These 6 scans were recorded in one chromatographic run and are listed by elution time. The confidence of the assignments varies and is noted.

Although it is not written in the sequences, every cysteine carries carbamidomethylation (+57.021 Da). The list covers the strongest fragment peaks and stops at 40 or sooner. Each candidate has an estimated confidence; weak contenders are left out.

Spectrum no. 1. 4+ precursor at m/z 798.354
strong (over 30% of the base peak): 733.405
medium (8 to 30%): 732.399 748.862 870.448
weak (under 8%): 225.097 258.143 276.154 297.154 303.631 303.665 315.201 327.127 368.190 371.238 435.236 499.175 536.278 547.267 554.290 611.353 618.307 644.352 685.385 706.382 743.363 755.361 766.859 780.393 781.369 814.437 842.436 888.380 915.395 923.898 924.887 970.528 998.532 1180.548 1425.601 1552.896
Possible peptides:
* HSLEGHLRDENNEEDAYPDNVHAAAEEK via the M+1 peak | 90%
Intensity explained: 16%
Organism: Homo sapiens
Measured neutral mass: 3189.387 Da (M+1 peak)
Stretches of unproven order: H1-S2, L3-D15, P18-V21, A24-E26, E27-K28
Fragment matches: 276.154: y2+, 547.267: y5+, 618.307: y6+, 755.361: y7+, 1180.548: y11+, 225.097: b2+, 888.380: b15++, 923.898: b16++, 258.143: y2-H2O+, 915.395: b16-NH3++

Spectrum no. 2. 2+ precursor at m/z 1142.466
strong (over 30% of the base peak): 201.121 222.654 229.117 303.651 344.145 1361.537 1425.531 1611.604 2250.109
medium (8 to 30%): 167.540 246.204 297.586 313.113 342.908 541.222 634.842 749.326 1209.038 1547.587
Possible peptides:
* VEDQSIWPSM(+15.99)DDDEEESGAK via the M+1 peak | 90%
Intensity explained: 54%
Organism: Homo sapiens
Measured neutral mass: 2282.917 Da (M+1 peak)
Stretches of unproven order: V1-E2, Q4-I6, P8-D13, E14-K20
Fragment matches: 749.326: y7+, 1425.531: y13+, 1611.604: y14+, 229.117: b2+, 344.145: b3+, 1361.537: y13-CH4SO+, 541.222: b5-H2O+, 201.121: a2+

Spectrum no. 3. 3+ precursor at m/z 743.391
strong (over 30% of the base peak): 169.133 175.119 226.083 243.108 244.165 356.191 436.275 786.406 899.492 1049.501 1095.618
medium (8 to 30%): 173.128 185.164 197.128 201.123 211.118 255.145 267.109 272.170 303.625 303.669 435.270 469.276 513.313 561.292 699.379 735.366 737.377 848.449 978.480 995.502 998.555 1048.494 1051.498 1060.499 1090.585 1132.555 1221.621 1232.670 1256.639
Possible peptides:
* NQLIHELM(+15.99)HPVLSGELQPR via the M+1 peak | 99%
Intensity explained: 72%
Organism: Homo sapiens
Measured neutral mass: 2227.151 Da (M+1 peak)
Stretches of unproven order: N1-Q2, G14-E15, L16-Q17
Fragment matches: 175.119: y1+, 272.170: y2+, 513.313: y4+, 699.379: y6+, 786.406: y7+, 899.492: y8+, 998.555: y9+, 1095.618: y10+, 1232.670: y11+, 243.108: b2+, 356.191: b3+, 469.276: b4+, 303.669: b5++, 735.366: b6+, 848.449: b7+, 995.502: b8+, 1132.555: b9+, 255.145: y2-NH3+, 226.083: b2-NH3+, 978.480: b8-NH3+, 737.377: p-NH3+++, 169.133: PV-CO internal, 173.128: LS-CO internal, 197.128: PV internal, 201.123: LS internal, 267.109: HE internal

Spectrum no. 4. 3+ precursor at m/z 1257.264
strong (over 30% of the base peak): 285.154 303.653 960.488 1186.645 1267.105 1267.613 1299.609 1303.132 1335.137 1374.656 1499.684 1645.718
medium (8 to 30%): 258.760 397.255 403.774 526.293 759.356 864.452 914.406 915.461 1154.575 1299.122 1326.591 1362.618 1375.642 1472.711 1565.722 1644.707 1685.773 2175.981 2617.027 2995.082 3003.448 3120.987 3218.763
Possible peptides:
* GINLSSGDQNLAPEIGM(+15.99)Q(+0.98)EIALHSGEEPHAEEHLK via the M+2 peak | 85%
* other | 15%
Intensity explained: 48%
Organism: Homo sapiens
Measured neutral mass: 3768.770 Da (M+2 peak)
Stretches of unproven order: G1-N3, S5-L11, E14-L22, S24-E27, P28-E31, H33-K35
Fragment matches: 397.255: y3+, 526.293: y4+, 960.488: y8+, 1362.618: y12+, 1499.684: y13+, 1299.609: y23++, 1335.137: y24++, 1685.773: y31++, 285.154: b3+, 1267.613: b13+, 1303.132: y24-CH4SO++, 1267.105: b25-NH3++

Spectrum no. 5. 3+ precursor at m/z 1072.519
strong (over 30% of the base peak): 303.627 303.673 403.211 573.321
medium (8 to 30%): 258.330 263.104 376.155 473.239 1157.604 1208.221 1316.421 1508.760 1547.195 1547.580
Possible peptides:
* DM(+15.99)LASPSTSGQLSQFGASLYGQQSALGLPMR via the M+1 peak | 60%
* other | 40%
Measured neutral mass: 3214.535 Da (M+1 peak)
Fragment matches: 403.211: y3+, 573.321: y5+, 1157.604: y11+, 376.155: b3+

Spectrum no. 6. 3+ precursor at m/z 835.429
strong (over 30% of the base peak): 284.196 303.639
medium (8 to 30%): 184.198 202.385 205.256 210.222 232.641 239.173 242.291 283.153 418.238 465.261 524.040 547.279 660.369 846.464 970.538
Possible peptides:
* GLIVPMENVATIADCASVIEGVSR via the M+3 peak | 55%
* other | 45%
Measured neutral mass: 2503.265 Da (M+3 peak)
Fragment matches: 418.238: y4+, 547.279: y5+, 660.369: y6+, 846.464: y8+, 284.196: b3+

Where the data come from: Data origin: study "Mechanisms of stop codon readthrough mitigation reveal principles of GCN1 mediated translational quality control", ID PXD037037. The study covers Caenorhabditis elegans and Homo sapiens. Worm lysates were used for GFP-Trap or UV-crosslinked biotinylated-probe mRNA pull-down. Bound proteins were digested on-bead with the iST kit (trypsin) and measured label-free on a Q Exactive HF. Enzyme used for proteolysis: trypsin. The mass spectrometer used was Q Exactive HF, with HCD as the fragmentation method.